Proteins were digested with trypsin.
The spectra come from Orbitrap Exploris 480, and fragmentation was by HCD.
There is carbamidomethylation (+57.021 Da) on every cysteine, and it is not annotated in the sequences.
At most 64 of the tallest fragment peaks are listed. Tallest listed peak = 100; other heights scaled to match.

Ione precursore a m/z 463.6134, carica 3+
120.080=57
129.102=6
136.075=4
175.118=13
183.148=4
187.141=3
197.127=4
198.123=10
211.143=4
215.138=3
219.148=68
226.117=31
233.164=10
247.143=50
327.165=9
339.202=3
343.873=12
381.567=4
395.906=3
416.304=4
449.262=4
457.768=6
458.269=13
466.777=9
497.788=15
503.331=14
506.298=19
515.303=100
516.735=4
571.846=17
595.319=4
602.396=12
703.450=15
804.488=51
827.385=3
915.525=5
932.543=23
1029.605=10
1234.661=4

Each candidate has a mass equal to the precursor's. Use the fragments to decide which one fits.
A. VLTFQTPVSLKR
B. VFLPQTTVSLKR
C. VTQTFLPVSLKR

(B)
A count of matched b and y ions gives 4 for A, 11 for B and 4 for C.

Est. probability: 0.99
Explained peaks: 120.080 is imm(F); 175.118 is y_1; 183.148 is LP-CO internal; 198.123 is PQ-CO internal; 211.143 is LP internal; 219.148 is a_2; 226.117 is PQ internal; 247.143 is b_2; 327.165 is PQT internal; 339.202 is LPQ internal; 343.873 is y_9³⁺; 381.567 is y_10³⁺; 457.768 is y_8-H2O²⁺; 458.269 is y_8-NH3²⁺; 466.777 is y_8²⁺; 503.331 is y_4; 506.298 is y_9-H2O²⁺; 515.303 is y_9²⁺; 571.846 is y_10²⁺; 602.396 is y_5; 703.450 is y_6; 804.488 is y_7; 915.525 is y_8-NH3; 932.543 is y_8; 1029.605 is y_9